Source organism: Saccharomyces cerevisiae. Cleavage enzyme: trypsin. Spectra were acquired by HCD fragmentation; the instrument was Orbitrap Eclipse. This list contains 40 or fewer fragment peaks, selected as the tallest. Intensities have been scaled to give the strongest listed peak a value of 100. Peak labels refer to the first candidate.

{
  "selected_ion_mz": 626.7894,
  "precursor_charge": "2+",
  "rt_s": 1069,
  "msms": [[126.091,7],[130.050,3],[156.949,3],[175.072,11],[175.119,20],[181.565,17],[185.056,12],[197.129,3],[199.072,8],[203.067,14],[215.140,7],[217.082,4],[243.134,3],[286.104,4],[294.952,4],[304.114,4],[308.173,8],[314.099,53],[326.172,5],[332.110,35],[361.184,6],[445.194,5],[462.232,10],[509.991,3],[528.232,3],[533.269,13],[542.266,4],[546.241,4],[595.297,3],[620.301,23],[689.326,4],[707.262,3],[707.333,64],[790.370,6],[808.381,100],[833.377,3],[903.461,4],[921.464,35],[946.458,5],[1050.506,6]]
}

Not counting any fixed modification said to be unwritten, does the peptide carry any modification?
No, none to report.

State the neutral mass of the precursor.
It is 1251.564 Da, since (m/z − 1.00728) × 2 gives that value.

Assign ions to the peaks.
175.07 -> a(2), 175.12 -> y(1), 185.06 -> b(2)-H2O, 197.13 -> int. LT-H2O, 199.07 -> int. SE-H2O, 203.07 -> b(2), 215.14 -> int. LT, 217.08 -> int. SE, 243.13 -> int. EL, 304.11 -> a(3), 314.10 -> b(3)-H2O, 332.11 -> b(3), 361.18 -> y(3), 445.19 -> b(4), 462.23 -> y(4), 528.23 -> b(5)-H2O, 533.27 -> y(5), 546.24 -> b(5), 620.30 -> y(6), 689.33 -> y(7)-H2O, 707.33 -> y(7), 790.37 -> y(8)-H2O, 808.38 -> y(8), 903.46 -> y(9)-H2O, 921.46 -> y(9), 1050.51 -> y(10)

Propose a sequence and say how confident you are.
DSELTSSATADR
Est. probability: 99%

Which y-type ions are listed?
y1, y3, y4, y5, y6, y7, y8, y9 and y10.

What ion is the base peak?
The m/z 808.381 peak is y(8), meaning the last 8 residues (TSSATADR), charge 1+.

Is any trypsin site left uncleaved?
None were missed.

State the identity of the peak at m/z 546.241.
The peak at m/z 546.241 is the ion b(5), which here means the first 5 residues (DSELT), charge 1+.